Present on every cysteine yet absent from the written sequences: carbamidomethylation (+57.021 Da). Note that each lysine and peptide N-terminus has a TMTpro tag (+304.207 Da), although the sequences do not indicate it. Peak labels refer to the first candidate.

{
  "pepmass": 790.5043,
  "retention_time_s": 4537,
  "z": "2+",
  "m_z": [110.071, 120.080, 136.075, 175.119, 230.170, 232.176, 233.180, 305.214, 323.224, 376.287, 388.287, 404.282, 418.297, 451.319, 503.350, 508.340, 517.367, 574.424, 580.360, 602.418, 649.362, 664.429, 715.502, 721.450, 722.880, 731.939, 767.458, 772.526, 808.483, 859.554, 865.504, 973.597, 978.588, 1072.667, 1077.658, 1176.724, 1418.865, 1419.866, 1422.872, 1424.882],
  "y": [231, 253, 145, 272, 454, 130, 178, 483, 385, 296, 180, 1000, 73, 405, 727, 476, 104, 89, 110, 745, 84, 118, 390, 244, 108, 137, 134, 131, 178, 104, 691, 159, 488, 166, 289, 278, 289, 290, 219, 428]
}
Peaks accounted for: 451.319 y1 +K, 508.340 y2 +G, 664.429 y4 +GV, 721.450 y5 +G, 808.483 y6 +S, 865.504 y7 +G, 978.588 y8 +L, 1077.658 y9 +V, 1176.724 y10 +V, 404.282 b1 +V, 503.350 b2 +V, 602.418 b3 +V, 715.502 b4 +L, 772.526 b5 +G, 859.554 b6 +S, 973.597 b8 +GG, 1072.667 b9 +V, 376.287 a1, 574.424 a3, 305.214 cleaved tag
Proposed sequence: VVVLGSGGVGK (prob. 99%)
Monoisotopic mass: 1578.9954 Da
Mass error: -0.9 ppm
Share of listed intensity explained: 64%
Backbone bonds with an ion: 10 of 10
Precursor neutral mass: 1578.994 Da
Order not shown by the fragments: none

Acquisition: The origin of the sample is Homo sapiens. The digest was prepared with trypsin. Instrument: Orbitrap Exploris 480 (fragmentation by HCD).